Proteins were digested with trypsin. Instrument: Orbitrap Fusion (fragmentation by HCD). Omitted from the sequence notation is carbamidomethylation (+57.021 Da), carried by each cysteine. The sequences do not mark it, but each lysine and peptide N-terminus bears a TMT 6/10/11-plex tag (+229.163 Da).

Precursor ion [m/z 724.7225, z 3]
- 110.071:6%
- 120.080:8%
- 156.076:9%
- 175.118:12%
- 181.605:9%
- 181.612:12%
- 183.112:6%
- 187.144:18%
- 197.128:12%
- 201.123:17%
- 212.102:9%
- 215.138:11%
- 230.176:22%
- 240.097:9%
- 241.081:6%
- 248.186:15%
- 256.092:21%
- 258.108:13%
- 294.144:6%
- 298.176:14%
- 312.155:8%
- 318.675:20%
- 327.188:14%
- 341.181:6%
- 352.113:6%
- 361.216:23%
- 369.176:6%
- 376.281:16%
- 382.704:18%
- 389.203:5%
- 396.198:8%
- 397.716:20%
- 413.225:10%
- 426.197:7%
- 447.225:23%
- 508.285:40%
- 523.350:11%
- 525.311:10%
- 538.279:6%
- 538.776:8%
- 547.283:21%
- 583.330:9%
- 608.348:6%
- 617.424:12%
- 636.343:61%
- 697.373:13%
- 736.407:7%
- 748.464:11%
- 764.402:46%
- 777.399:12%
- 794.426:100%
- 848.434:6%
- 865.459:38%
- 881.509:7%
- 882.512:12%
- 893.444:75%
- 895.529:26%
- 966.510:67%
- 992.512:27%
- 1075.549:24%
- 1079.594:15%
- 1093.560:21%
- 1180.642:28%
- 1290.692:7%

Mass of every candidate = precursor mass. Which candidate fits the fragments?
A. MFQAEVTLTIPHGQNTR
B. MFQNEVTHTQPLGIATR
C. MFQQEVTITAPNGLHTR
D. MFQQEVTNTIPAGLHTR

(C)
The matched b and y ions number 4 for A, 4 for B, 16 for C and 12 for D.

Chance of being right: 99%
Explained peaks: 175.118 = y1 | 413.225 = y3 | 583.330 = y5 | 697.373 = y6 | 794.426 = y7 | 397.716 = y7 2+ | 865.459 = y8 | 966.510 = y9 | 1079.594 = y10 | 1180.642 = y11 | 508.285 = b2 | 636.343 = b3 | 764.402 = b4 | 893.444 = b5 | 992.512 = b6 | 1093.560 = b7 | 396.198 = y3-NH3 | 777.399 = y7-NH3 | 389.203 = y7-NH3 2+ | 848.434 = y8-NH3 | 1075.549 = b7-H2O | 608.348 = a3 | 183.112 = VT-H2O internal | 187.144 = TI-CO internal | 197.128 = TI-H2O internal | 201.123 = VT internal | 212.102 = PN internal | 215.138 = TI internal | 240.097 = QE-H2O internal | 258.108 = QE internal | 110.071 = Imm-H | 120.080 = Imm-F